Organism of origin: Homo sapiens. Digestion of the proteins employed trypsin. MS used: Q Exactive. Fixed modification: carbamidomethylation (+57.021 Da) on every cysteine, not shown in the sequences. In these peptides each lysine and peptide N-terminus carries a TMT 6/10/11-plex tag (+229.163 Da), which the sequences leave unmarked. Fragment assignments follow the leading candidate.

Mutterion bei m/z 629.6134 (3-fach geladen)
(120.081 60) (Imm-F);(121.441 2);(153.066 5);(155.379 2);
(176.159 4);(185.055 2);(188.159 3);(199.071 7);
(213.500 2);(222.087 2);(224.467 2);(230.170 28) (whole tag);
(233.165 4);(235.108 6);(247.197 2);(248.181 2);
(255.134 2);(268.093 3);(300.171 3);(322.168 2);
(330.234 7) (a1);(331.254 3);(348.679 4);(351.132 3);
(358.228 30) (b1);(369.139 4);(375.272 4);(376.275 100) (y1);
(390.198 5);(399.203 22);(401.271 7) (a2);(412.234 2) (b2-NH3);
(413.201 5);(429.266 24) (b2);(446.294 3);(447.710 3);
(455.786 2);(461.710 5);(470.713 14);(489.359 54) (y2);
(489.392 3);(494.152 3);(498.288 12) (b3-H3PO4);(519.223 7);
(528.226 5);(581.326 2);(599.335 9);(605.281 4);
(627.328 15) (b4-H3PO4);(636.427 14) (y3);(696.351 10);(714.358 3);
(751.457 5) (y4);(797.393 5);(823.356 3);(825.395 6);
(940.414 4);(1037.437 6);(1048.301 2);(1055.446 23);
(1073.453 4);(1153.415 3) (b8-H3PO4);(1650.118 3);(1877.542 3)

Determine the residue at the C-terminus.
K = lysine.

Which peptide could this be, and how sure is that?
QAS(ph)ES(ph)EDDFIK
Probability: 0.99